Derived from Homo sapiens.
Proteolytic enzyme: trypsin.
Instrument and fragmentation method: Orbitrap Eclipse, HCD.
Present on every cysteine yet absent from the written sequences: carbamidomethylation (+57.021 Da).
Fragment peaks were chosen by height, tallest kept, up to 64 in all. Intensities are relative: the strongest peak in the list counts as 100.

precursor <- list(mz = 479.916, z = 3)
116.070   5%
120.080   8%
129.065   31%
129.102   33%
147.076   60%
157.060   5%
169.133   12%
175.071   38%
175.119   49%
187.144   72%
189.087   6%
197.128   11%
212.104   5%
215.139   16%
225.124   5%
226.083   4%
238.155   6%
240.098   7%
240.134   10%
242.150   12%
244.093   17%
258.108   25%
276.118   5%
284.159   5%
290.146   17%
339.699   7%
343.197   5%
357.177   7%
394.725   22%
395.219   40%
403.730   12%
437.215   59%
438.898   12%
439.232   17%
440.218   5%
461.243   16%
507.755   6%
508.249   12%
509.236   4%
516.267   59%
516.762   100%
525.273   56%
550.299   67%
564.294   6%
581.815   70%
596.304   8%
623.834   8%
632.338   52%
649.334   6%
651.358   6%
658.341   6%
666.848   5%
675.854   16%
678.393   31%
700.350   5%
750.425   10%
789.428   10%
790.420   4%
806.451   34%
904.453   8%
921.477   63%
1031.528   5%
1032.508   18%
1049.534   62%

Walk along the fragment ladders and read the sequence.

With a charge of 3+, the precursor at m/z 479.916 amounts to 1436.726 Da as a neutral molecule.

y series read C-terminus first; origin at water plus a proton (19.018):
y1 175.119: +156.101 = R
y2 290.146: +115.027 = D
y3 437.215: +147.069 = F
y4 550.299: +113.084 = L/I
y5 678.393: +128.094 = K
y6 806.451: +128.058 = Q
y7 921.477: +115.026 = D
y8 1049.534: +128.057 = Q
End of the y ladder to MH+: 388.20 = an unresolved gap

The b ladder begins at 1.007 (a proton) and is read from the N-terminus:
b2 175.071: +174.064 = possibly S + S
b3 276.118: +101.047 = T

Between the cleavages of b 276.118 and y 1049.534, by the precursor mass: 113.09 = L/I

So far the sequence reads [gap 174.064]TLQDQKLFDR, with masses in place of the unread parts. L = Leu or Ile.

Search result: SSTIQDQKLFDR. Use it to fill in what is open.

- SS: calculated 174.064, observed 174.064
Its calculated mass is 1436.726 Da, and the precursor gives 1436.726.

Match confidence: near certain, 99%
Matched peaks: 175.12 = y(1)+, 290.15 = y(2)+, 437.22 = y(3)+, 550.30 = y(4)+, 678.39 = y(5)+, 339.70 = y(5)++, 806.45 = y(6)+, 403.73 = y(6)++, 921.48 = y(7)+, 461.24 = y(7)++, 1049.53 = y(8)+, 525.27 = y(8)++, 581.82 = y(9)++, 632.34 = y(10)++, 675.85 = y(11)++, 175.07 = b(2)+, 276.12 = b(3)+, 789.43 = y(6)-NH3+, 394.73 = y(6)-H2O++, 395.22 = y(6)-NH3++, 904.45 = y(7)-NH3+, 1031.53 = y(8)-H2O+, 1032.51 = y(8)-NH3+, 516.27 = y(8)-H2O++, 516.76 = y(8)-NH3++, 666.85 = y(11)-H2O++, 157.06 = b(2)-H2O+, 258.11 = b(3)-H2O+, 147.08 = a(2)+, 187.14 = TI-CO internal, 189.09 = ST internal, 197.13 = TI-H2O internal, 215.14 = TI internal, 242.15 = IQ internal, 244.09 = QD internal, 343.20 = TIQ internal, 357.18 = IQD internal, 120.08 = Imm-F